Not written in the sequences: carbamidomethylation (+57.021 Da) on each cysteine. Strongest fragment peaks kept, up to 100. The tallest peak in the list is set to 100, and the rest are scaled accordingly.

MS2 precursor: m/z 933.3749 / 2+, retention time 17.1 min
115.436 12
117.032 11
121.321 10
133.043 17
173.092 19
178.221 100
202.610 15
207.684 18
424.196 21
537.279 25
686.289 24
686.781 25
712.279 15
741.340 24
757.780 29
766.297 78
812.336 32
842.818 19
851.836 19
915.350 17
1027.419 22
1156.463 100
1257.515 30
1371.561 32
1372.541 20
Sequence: SGAAHLCDSQETNCSTAG
Probability correct: 90%
Modified residues: only the fixed ones | Chemical formula: C70H112N24O32S2 | Monoisotopic mass: 1864.7316 Da | Measured neutral mass: 1864.735 Da | Order not fixed by the main ion series: S1-H5, C7-D8, S9-Q10, S15-G18
Marked peaks: Imm-C(cam) (133.043) | internal TA (173.092) | b5 (424.196) | b6 (537.279) | b13^2 (686.289) | b13^2 M+1 (686.781) | b14-NH3^2 (757.780) | b14^2 (766.297) | b8 (812.336) | b16-NH3^2 (851.836) | b10 (1027.419) | b11 (1156.463) | b12 (1257.515) | b13 (1371.561)

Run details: Recorded for this sample: run type: standard; material: synthetic tryptic peptide pool. Instrument = Orbitrap Fusion ETD; fragmentation = HCD. The peptides are synthetic standards.